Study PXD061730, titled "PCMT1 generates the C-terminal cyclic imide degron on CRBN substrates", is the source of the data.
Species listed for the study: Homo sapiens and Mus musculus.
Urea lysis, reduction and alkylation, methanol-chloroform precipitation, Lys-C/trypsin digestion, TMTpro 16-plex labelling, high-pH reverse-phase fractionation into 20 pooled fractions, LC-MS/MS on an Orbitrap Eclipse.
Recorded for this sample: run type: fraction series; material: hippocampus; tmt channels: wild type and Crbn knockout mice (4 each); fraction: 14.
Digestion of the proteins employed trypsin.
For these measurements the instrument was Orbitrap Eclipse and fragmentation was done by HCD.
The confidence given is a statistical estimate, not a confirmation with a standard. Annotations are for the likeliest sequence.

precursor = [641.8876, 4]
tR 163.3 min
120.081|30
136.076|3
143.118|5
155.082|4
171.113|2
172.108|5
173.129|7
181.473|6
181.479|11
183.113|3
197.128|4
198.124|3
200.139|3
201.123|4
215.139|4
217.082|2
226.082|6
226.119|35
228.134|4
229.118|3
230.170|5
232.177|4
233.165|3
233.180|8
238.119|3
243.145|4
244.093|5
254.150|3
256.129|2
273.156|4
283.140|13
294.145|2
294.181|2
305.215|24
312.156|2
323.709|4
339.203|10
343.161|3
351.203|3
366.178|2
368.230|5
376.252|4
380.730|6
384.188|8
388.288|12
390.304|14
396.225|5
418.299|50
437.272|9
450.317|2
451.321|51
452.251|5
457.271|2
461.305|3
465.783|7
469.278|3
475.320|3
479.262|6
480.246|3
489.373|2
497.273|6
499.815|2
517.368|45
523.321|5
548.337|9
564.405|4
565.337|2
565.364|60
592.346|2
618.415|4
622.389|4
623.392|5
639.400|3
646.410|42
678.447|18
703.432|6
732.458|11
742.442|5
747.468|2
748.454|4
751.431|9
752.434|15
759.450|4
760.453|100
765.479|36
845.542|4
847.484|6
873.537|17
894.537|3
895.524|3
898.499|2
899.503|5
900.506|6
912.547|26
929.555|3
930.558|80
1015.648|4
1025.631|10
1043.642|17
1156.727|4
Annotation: 451.32 is y1+, 565.36 is y2+, 678.45 is y3+, 765.48 is y4+, 912.55 is y5+, 1025.63 is y6+, 418.30 is b1+, 517.37 is b2+, 646.41 is b3+, 760.45 is b4+, 873.54 is b5+, 930.56 is b6+, 1043.64 is b7+, 1156.73 is b8+, 548.34 is y2-NH3+, 747.47 is y4-H2O+, 748.45 is y4-NH3+, 894.54 is y5-H2O+, 895.52 is y5-NH3+, 742.44 is b4-H2O+, 390.30 is a1+, 489.37 is a2+, 618.42 is a3+, 732.46 is a4+, 845.54 is a5+, 1015.65 is a7+, 143.12 is int. LG-CO, 155.08 is int. GP, 171.11 is int. LG, 173.13 is int. SL-CO, 183.11 is int. SL-H2O, 197.13 is int. LT-H2O, 198.12 is int. PQ-CO, 200.14 is int. NL-CO, 201.12 is int. SL, 215.14 is int. LT, 226.08 is int. EN-H2O, 226.12 is int. PQ, 228.13 is int. NL, 229.12 is int. VE, 238.12 is int. TGP-H2O, 244.09 is int. EN, 256.13 is int. TGP, 283.14 is int. GPQ, 339.20 is int. PQL, 343.16 is int. VEN, 384.19 is int. TGPQ, 396.23 is int. GPQL, 120.08 is immonium F, 305.22 is cleaved tag
Proposed sequence: (tmtpro)-IVENLGILTGPQLFSLNK(tmtpro) 0.99
Mods: a TMTpro tag on the N-terminus and a TMTpro tag on K18; Share of listed intensity explained: 78%; Residues whose order the peaks leave open: T9-Q12